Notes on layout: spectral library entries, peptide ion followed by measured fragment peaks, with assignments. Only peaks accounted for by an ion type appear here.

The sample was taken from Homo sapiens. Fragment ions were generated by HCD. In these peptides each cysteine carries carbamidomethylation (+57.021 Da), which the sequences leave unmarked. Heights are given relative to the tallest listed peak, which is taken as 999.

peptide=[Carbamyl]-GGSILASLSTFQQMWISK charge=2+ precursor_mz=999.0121
<pre>
358.172 | 999 (b4)
340.162 | 866 (b4-H2O)
471.256 | 669 (b5)
227.078 | 520 (b3-H2O)
245.088 | 512 (b3)
234.145 | 421 (y2)
347.229 | 221 (y3)
542.294 | 200 (b6)
533.308 | 183 (y4)
1255.614 | 166 (y10)
664.353 | 148 (y5)
330.177 | 147 (a4)
217.093 | 133 (a3)
611.316 | 105 (b7-H2O)
1455.734 | 102 (y12)
792.402 | 84 (y6)
147.113 | 82 (y1)
1526.767 | 76 (y13)
920.468 | 73 (y7)
404.193 | 67 (internal-FQQ)
130.086 | 60 (y1-NH3)
903.443 | 57 (y7-NH3)
629.327 | 56 (b7)
724.403 | 56 (b8-H2O)
216.134 | 55 (y2-H2O)
159.091 | 55 (imm(W))
260.106 | 54 (internal-QM)
1067.542 | 53 (y8)
318.127 | 49 (internal-MW)
505.243 | 48 (internal-TFQQ)
446.185 | 48 (internal-QMW)
1368.710 | 48 (y11)
276.134 | 45 (internal-FQ)
129.102 | 43 (y1-H2O)
774.389 | 42 (y6-H2O)
257.124 | 41 (internal-QQ)
377.182 | 40 (internal-TFQ)
254.150 | 37 (internal-LAS-H2O)
464.213 | 35 (internal-STFQ)
524.284 | 34 (b6-H2O)
1639.852 | 33 (y14)
388.166 | 33 (internal-QQM)
535.233 | 31 (internal-FQQM)
272.160 | 28 (internal-LAS)
227.175 | 27 (internal-IL)
249.123 | 22 (internal-TF)
</pre>
Confidence: confident

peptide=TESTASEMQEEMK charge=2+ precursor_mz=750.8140
<pre>
203.103 | 999 (a2)
231.098 | 774 (b2)
1082.451 | 487 (y9)
1011.412 | 483 (y8)
1270.527 | 449 (y11)
795.338 | 291 (y6)
536.238 | 194 (y4)
1183.497 | 189 (y10)
278.153 | 186 (y2)
300.119 | 170 (b3-H2O)
924.382 | 168 (y7)
401.166 | 164 (b4-H2O)
318.130 | 160 (b3)
171.076 | 148 (internal-ST-H2O)
664.297 | 148 (y5)
389.186 | 135 (y3-H2O)
147.113 | 121 (y1)
129.102 | 118 (y1-H2O)
260.107 | 115 (internal-MQ)
407.197 | 115 (y3)
518.191 | 88 (internal-EMQE)
389.149 | 78 (internal-EMQ)
647.270 | 70 (y5-NH3)
387.151 | 64 (internal-QEE)
189.088 | 61 (internal-ST)
348.125 | 58 (internal-SEM)
217.083 | 55 (internal-ES)
199.072 | 53 (internal-ES-H2O)
161.093 | 51 (internal-ST-CO)
259.093 | 50 (internal-EE)
518.227 | 50 (y4-H2O)
141.066 | 47 (internal-AS-H2O)
472.204 | 46 (b5-H2O)
159.077 | 35 (internal-AS)
646.290 | 33 (y5-H2O)
476.178 | 31 (internal-SEMQ)
583.248 | 30 (y10-H2O 2+)
</pre>
Confidence: confident